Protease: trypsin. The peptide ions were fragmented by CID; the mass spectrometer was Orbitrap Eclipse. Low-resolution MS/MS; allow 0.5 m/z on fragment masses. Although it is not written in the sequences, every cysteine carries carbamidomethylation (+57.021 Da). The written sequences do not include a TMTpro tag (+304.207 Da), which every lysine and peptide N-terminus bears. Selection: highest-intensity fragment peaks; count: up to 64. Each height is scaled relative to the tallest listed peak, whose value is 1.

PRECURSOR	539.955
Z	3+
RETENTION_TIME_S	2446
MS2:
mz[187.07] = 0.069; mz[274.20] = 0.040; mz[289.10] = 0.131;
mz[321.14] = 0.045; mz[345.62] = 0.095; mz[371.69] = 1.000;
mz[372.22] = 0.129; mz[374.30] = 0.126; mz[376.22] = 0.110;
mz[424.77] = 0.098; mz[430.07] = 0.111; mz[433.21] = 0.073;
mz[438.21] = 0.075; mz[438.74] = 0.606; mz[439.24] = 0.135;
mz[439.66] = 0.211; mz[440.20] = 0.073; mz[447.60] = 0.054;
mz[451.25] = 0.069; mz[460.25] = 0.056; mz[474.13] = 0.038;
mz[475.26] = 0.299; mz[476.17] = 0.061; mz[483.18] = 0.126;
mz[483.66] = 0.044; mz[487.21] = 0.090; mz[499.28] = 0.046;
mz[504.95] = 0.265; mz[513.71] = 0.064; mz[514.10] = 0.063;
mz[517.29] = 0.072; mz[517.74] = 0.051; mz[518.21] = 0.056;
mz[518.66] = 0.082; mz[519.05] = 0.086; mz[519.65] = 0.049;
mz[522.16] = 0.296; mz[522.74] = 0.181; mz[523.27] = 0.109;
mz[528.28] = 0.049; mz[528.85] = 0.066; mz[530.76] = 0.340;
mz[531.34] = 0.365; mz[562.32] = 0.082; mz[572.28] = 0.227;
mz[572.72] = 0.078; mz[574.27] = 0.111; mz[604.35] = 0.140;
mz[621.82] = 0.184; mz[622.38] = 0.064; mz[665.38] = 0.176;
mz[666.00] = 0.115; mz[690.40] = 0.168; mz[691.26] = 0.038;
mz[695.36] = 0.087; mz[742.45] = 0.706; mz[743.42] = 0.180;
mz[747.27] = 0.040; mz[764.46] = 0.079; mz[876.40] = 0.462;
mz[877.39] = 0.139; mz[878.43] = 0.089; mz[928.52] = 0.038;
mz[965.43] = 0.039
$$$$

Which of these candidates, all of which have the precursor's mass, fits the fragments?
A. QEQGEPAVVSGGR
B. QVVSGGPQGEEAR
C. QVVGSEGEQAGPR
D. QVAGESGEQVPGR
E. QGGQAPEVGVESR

Selected: A, QEQGEPAVVSGGR. Matched b and y fragment ions: 13 for A, 2 for B, 2 for C, 4 for D and 2 for E.

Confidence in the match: secure
Annotation: 371.69 (y8^2+), 742.45 (y8), 438.74 (b5^2+), 876.40 (b5), 475.26 (y5), 572.28 (b8^2+), 621.82 (b9^2+), 522.74 (b7^2+), 743.42 (y8 iso1), 665.38 (b10^2+), 690.40 (b3), 877.39 (b5 iso1), 289.10 (y3), 574.27 (y6), 376.22 (y4), 487.21 (b6^2+), 562.32 (b2), 433.21 (b1), 528.85 (y11^2+), 513.71 (b7-18^2+), 476.17 (y5 iso1), 747.27 (b4), 928.52 (y10), 691.26 (b3 iso1)